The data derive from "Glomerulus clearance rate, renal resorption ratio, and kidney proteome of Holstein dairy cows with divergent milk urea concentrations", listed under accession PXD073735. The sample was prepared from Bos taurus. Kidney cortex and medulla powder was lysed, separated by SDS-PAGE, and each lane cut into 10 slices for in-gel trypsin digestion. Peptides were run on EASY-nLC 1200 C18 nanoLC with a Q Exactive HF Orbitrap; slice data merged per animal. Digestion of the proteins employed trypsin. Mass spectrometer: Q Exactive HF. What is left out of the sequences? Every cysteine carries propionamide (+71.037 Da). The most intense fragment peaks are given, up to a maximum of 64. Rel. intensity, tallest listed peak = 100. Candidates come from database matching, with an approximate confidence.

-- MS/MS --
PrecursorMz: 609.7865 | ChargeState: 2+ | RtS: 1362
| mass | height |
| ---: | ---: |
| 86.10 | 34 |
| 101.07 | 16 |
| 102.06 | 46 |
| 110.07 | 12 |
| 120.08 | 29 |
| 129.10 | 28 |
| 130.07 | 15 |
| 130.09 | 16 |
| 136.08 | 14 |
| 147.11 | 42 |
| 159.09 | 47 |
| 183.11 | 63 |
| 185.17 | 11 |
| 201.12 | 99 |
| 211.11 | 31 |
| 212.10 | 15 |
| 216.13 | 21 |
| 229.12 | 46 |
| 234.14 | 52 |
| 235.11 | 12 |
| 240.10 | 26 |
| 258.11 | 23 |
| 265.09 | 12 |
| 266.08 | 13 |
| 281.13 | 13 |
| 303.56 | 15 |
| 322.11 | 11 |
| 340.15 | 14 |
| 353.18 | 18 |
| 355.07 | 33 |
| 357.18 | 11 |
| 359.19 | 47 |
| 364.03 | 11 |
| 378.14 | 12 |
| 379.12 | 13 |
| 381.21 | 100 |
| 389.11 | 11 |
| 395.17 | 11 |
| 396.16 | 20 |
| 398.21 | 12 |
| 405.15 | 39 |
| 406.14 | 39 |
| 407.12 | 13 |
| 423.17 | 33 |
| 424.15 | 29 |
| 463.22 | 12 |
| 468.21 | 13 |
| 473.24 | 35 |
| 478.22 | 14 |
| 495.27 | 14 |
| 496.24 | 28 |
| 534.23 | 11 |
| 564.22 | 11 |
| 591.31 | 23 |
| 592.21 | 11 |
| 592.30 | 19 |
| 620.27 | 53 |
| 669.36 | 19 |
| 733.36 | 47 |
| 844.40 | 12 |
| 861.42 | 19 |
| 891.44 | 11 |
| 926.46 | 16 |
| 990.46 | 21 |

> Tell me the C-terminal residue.
Lysine (K)

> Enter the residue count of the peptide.
10 residues long.

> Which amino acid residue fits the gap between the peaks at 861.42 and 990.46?
Difference 129.04, in line with glutamate (E) (residue mass 129.04).

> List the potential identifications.
EVEQLM(+15.99)NPDK (99%)

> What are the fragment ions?
imm L/I 86.10; imm Q 101.07; a1 102.06; y1-18 129.10; y1-17 130.09; y1 147.11; a2 201.12; b2-18 211.11; b2 229.12; b3-18 340.15; internal VEQ 357.18; y3 359.19; b4-18 468.21; y4 473.24; y5 620.27; y6-64 669.36; y6 733.36; y7-17 844.40; y7 861.42; y8-64 926.46; y8 990.46

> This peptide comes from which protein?
Fatty-acid amide hydrolase 1 (FAAH, A6H6Y7), residues 567 to 576.

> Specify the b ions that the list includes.
b2.